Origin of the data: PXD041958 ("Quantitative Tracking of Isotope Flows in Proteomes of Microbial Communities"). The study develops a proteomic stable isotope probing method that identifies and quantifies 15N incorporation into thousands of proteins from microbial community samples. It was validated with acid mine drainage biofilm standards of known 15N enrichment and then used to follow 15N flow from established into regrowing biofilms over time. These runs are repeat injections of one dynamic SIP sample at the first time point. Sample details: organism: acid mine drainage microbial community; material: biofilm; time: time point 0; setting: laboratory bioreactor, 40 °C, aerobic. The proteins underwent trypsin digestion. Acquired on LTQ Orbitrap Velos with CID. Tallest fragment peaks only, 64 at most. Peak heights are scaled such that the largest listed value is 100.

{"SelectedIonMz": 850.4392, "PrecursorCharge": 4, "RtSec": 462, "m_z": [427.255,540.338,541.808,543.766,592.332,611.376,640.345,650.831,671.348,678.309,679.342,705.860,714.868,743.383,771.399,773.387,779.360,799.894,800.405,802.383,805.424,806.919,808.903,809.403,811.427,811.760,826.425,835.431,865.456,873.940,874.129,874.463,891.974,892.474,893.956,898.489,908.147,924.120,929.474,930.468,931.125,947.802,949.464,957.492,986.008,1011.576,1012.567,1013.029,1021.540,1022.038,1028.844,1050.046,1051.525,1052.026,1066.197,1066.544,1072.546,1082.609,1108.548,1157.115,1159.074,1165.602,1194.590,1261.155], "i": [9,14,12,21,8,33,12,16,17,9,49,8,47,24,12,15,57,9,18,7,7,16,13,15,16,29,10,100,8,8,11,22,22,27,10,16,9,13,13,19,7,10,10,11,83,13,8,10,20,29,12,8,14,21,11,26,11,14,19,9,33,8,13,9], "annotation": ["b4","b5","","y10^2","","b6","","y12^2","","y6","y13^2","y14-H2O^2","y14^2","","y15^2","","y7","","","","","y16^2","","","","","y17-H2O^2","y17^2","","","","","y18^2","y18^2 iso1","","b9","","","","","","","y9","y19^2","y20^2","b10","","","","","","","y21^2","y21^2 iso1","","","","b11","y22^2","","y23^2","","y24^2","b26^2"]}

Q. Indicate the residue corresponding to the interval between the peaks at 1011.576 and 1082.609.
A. The difference is 71.033, which corresponds to alanine (A), residue mass 71.037.

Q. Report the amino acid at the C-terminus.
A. It is lysine (K).

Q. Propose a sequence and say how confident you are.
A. {"IALELAGTELATNMGMLGALAGLTHAVTMDGLDK": "secure, 99%"}

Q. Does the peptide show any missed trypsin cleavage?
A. No missed sites.